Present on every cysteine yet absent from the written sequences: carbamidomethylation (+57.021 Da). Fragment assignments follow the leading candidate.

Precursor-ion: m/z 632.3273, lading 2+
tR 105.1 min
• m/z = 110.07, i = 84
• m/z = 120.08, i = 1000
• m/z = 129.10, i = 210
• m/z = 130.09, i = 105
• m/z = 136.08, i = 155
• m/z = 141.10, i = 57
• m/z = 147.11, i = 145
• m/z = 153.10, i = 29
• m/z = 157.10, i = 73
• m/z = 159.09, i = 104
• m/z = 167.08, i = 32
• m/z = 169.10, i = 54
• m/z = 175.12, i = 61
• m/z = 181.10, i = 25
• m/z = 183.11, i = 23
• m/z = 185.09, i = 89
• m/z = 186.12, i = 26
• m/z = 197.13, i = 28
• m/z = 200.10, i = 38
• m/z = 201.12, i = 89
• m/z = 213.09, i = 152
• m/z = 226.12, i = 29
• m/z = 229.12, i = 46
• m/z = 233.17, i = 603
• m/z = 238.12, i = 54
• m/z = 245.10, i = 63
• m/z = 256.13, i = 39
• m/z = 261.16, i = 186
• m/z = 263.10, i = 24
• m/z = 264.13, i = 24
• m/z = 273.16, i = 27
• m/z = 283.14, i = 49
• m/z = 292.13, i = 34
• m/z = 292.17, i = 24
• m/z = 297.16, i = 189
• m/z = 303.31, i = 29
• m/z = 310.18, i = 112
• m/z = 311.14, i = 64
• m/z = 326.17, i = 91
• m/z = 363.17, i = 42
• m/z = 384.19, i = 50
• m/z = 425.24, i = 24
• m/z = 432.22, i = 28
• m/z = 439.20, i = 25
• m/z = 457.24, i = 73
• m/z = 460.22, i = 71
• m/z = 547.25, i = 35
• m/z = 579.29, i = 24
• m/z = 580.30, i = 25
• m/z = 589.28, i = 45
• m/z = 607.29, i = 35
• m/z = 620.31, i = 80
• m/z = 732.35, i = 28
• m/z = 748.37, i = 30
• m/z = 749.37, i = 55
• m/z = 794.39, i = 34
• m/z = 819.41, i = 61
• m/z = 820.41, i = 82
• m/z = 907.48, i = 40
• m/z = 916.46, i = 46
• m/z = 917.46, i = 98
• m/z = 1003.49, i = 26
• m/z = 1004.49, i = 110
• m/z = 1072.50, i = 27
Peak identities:
m/z 147.11: y1
m/z 310.18: y2
m/z 457.24: y3
m/z 620.31: y4
m/z 748.37: y5
m/z 819.41: y6
m/z 916.46: y7
m/z 1003.49: y8
m/z 261.16: b2
m/z 129.10: y1-H2O
m/z 130.09: y1-NH3
m/z 292.17: y2-H2O
m/z 233.17: a2
m/z 141.10: internal-PA-CO
m/z 157.10: internal-SP-CO
m/z 167.08: internal-SP-H2O
m/z 169.10: internal-PA
m/z 183.11: internal-LS-H2O
m/z 185.09: internal-SP
m/z 200.10: internal-AQ
m/z 201.12: internal-LS
m/z 238.12: internal-SPA-H2O
m/z 256.13: internal-SPA
m/z 264.13: internal-QY-CO
m/z 283.14: internal-YF-CO
m/z 292.13: internal-QY
m/z 297.16: internal-PAQ
m/z 311.14: internal-YF
m/z 363.17: internal-AQY
m/z 384.19: internal-SPAQ
m/z 439.20: internal-QYF
m/z 460.22: internal-PAQY
m/z 607.29: internal-PAQYF
m/z 120.08: imm F
m/z 136.08: imm Y
Best hit: FLSPAQYFYK (prob. 99%)
PTMs: none; Molecular formula: C64H86N12O15; Monoisotopic mass: 1262.6336 Da; Share of listed intensity explained: 73%; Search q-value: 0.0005; From protein: Nuclear protein MDM1 (Mdm1, Q9D067); Taxon: Mus musculus; Measured neutral mass: 1262.640 Da; Stretches of unproven order: F1-L2

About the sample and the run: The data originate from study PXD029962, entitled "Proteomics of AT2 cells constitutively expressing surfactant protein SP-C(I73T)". Species sampled: Mus musculus. Recorded for this sample: strain: C57BL/6J; material: isolated lung alveolar type 2 cells; genotype: Sftpc I73T knock-in (I73T/CreERT). The enzyme used for digestion was trypsin. Spectra were acquired by HCD fragmentation; the instrument was Q Exactive HF.